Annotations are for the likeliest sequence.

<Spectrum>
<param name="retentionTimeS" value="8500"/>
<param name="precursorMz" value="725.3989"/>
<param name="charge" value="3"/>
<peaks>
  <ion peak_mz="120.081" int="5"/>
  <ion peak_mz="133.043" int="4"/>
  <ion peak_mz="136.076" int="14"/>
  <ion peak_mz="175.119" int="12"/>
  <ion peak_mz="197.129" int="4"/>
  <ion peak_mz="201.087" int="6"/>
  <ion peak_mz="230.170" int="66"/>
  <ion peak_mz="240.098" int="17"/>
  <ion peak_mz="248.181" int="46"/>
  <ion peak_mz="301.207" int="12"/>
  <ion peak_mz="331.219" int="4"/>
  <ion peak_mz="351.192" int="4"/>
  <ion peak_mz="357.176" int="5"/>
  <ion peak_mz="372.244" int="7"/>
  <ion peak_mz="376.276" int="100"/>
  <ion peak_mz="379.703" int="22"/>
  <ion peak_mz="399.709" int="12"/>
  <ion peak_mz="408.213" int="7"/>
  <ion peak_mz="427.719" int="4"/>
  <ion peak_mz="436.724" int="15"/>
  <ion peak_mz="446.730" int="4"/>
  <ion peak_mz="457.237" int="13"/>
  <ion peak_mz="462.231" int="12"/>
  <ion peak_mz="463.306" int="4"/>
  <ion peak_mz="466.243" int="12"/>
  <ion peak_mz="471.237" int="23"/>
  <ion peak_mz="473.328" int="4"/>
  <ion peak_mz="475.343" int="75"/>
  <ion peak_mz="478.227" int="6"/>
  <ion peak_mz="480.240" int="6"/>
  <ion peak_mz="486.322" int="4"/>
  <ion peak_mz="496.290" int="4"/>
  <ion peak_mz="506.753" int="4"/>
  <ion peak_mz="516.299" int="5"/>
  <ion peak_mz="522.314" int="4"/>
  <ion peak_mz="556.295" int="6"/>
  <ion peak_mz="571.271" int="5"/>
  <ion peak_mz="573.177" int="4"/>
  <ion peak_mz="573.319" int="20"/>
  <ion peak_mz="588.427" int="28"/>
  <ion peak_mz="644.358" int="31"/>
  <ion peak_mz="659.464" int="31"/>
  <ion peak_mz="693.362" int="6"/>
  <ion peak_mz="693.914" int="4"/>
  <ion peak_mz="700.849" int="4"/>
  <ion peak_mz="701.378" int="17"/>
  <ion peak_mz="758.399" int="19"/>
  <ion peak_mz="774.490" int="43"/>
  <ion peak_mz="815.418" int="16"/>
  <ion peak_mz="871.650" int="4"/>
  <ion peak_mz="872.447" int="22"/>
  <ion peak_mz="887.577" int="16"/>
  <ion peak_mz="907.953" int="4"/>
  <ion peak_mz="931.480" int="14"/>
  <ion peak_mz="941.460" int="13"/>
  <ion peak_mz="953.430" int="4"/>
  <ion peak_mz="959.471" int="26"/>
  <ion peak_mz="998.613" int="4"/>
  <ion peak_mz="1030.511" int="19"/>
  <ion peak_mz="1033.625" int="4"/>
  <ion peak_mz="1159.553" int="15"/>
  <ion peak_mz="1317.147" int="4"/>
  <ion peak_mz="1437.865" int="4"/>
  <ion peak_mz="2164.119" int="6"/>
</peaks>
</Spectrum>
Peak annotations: 376.28 = y1 | 475.34 = y2 | 588.43 = y3 | 659.46 = y4 | 774.49 = y5 | 887.58 = y6 | 301.21 = b1 | 372.24 = b2 | 516.30 = b4 | 573.32 = b5 | 644.36 = b6 | 701.38 = b7 | 758.40 = b8 | 815.42 = b9 | 872.45 = b10 | 959.47 = b11 | 1030.51 = b12 | 1159.55 = b13 | 998.61 = y7-NH3 | 941.46 = b11-H2O | 931.48 = a11 | 201.09 = internal-AE | 357.18 = internal-QLD | 230.17 = whole tag
Putative peptide: [TMT6plex]-AAGSGAGGGGSAEQLDALVK[TMT6plex]
Probability: 0.99
Not ruled out: none in contention
PTMs: a TMT 6/10/11-plex tag on the N-terminus and a TMT 6/10/11-plex tag on K20 | Intensity explained: 65% | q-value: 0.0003 | Order not shown by the fragments: G3-S4

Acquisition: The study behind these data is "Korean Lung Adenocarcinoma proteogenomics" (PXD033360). Source organism: Homo sapiens. Sample details: material: lung tissue; clinical group: never-smoker lung adenocarcinoma without EGFR or ALK alteration; extract: tryptic peptides, high-pH reversed-phase fraction, global proteome; fraction: 8. Peptides were generated by digestion with trypsin. The instrument was Q Exactive, and the fragmentation method was HCD.